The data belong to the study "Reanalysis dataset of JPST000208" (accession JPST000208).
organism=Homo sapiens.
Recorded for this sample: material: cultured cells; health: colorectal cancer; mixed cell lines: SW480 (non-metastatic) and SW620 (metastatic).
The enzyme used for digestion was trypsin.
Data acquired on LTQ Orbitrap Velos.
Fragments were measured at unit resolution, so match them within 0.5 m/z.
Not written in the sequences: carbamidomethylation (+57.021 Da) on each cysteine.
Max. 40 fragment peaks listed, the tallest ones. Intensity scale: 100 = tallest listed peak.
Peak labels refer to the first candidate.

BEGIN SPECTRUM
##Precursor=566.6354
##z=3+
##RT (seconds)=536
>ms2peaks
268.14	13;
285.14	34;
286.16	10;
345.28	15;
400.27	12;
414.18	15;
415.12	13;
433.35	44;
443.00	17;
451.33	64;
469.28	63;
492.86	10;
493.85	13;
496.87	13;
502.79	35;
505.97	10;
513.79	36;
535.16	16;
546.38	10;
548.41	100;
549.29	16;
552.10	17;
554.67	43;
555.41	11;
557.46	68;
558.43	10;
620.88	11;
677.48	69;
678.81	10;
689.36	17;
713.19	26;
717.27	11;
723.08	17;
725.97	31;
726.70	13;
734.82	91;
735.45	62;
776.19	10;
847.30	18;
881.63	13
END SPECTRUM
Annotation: {"414.18": "y4", "689.36": "y7", "620.88": "y12²⁺", "677.48": "y13²⁺", "734.82": "y14²⁺", "345.28": "b3", "881.63": "b8"}
Assignment: TKDLGHNDKSSTPGLK (99%)
Calculated monoisotopic mass: 1696.8744 Da; Mass error: +5.9 ppm; Intensity explained: 21%; Backbone bonds with an ion: 6 of 15; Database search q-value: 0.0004; Protein: Transducin-like enhancer protein 3 (TLE3, Q04726); Observed mass: 1696.884 Da; Order not shown by the fragments: T1-K2, G5-D8, S10-T12, P13-K16